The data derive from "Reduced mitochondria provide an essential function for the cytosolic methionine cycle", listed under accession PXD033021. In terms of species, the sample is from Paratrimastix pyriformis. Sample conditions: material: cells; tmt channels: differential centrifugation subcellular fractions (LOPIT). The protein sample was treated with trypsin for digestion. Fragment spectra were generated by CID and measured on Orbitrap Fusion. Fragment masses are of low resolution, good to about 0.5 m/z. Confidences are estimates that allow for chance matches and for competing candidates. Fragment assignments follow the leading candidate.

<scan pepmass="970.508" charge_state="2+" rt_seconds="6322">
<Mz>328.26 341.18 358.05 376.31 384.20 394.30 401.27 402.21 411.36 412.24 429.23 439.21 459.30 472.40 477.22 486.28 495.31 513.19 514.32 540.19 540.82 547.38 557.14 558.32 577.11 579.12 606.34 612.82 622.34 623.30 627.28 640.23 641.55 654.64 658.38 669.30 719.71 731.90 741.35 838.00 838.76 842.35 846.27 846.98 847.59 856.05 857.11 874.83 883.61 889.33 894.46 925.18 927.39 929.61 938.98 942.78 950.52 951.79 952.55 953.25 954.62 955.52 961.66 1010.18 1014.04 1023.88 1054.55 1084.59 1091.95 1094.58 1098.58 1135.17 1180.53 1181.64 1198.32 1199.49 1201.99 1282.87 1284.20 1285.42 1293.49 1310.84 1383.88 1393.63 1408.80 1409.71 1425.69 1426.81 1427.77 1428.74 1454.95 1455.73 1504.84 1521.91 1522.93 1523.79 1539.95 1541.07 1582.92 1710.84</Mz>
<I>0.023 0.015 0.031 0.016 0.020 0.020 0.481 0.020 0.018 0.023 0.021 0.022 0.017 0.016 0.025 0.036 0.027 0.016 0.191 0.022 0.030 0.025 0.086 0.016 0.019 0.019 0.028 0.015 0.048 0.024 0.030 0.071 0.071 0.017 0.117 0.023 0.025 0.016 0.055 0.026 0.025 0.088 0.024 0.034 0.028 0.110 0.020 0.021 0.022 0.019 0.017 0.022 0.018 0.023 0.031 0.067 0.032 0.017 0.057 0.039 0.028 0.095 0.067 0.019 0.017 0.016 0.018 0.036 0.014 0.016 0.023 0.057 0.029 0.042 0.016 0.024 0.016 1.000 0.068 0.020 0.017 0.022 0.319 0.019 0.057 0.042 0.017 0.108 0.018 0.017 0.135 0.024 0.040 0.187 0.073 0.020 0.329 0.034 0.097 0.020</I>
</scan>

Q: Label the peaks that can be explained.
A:
y11	1282.87
y3	401.27
b14	1539.95
y12	1383.88
y4	514.32
b14-H2O	1521.91
y13	1454.95
b6	658.38
y15^2	856.05
b13	1426.81
y14	1582.92
y8	955.52
y7	842.35
b5	557.14
b6-H2O	640.23
prec-H2O^2	961.66
b13-H2O	1408.80
y6	741.35
b11-H2O	1181.64
b4	486.28
y9	1084.59
b14 M+1	1541.07
b3	358.05
y5	627.28
b11	1199.49
b10	1098.58
b5-NH3	540.19
y15	1710.84
y3 M+1	402.21
b13 M+1	1427.77
b5 M+1	558.32

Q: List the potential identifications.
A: TQQQATPTELTNLLPER
Confidence: 0.99
Runners-up: -

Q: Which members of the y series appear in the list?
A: y3, y4, y5, y6, y7, y8, y9, y11, y12, y13, y14 and y15.

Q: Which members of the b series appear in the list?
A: b3, b4, b5, b6, b10, b11, b13 and b14.

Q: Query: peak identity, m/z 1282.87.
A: At m/z 1282.87: y11, corresponding to the last 11 residues (PTELTNLLPER), charge 1+.